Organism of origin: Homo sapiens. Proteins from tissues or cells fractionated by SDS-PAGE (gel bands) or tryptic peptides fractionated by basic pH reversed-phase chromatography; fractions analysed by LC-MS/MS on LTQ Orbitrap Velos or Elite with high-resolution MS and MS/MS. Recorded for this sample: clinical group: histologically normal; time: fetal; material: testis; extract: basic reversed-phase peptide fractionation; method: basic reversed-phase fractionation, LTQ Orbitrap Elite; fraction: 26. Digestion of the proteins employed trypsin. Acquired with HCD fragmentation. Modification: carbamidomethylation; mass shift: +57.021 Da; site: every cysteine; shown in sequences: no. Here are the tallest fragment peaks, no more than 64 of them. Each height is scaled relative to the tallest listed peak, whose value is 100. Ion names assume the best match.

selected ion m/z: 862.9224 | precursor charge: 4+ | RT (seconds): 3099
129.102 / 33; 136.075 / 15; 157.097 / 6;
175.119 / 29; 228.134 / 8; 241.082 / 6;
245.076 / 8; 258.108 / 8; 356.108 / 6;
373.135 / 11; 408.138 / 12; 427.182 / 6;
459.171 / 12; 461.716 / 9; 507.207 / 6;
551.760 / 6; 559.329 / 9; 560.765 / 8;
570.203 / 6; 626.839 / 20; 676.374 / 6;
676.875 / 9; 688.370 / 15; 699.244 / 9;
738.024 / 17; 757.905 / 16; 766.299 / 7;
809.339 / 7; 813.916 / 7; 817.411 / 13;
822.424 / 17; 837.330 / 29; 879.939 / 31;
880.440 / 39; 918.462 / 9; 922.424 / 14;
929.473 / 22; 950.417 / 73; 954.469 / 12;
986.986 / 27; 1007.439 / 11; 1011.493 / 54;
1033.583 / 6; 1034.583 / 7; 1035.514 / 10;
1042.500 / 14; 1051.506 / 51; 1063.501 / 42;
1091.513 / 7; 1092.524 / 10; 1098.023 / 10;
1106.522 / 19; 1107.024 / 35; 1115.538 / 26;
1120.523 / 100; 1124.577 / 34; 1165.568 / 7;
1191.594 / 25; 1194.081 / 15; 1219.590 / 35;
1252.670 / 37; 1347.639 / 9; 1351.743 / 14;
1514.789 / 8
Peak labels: internal GV-CO at 129.102; imm Y at 136.075; internal GV at 157.097; y1 at 175.119; internal VQ at 228.134; internal ED at 245.076; internal QE at 258.108; internal QED at 373.135; internal DEY at 408.138; internal EDVD at 459.171; internal VDEY at 507.207; b10-H2O^2+ at 551.760; y4 at 559.329; b10^2+ at 560.765; y10^2+ at 626.839; y11^2+ at 676.374; y11^2+ isotope at 676.875; y5 at 688.370; y12^2+ at 757.905; b6 at 766.299; a7 at 809.339; y13-NH3^2+ at 813.916; y6 at 817.411; y13^2+ at 822.424; b7 at 837.330; y14^2+ at 879.939; y14^2+ isotope at 880.440; a8 at 922.424; y15^2+ at 929.473; b8 at 950.417; y7 at 954.469; y16^2+ at 986.986; y8 at 1011.493; a9 at 1035.514; y17-H2O^2+ at 1042.500; y17^2+ at 1051.506; b9 at 1063.501; a10 at 1092.524; y18-H2O^2+ at 1106.522; y18-NH3^2+ at 1107.024; y18^2+ at 1115.538; b10 at 1120.523; y9 at 1124.577; a11 at 1191.594; b11 at 1219.590; y10 at 1252.670; b12 at 1347.639; y11 at 1351.743; y12 at 1514.789
Best hit: SDYDREALLGVQEDVDEYVKLGHEEQQKR (99%)
Mods: none; Chemical formula: C147H230N42O54; Calculated monoisotopic mass: 3447.6543 Da; Matched intensity: 89%; Backbone bonds with an ion: 21 of 28; Precursor neutral mass: 3447.660 Da; Stretches of unproven order: S1-E6, Q26-K28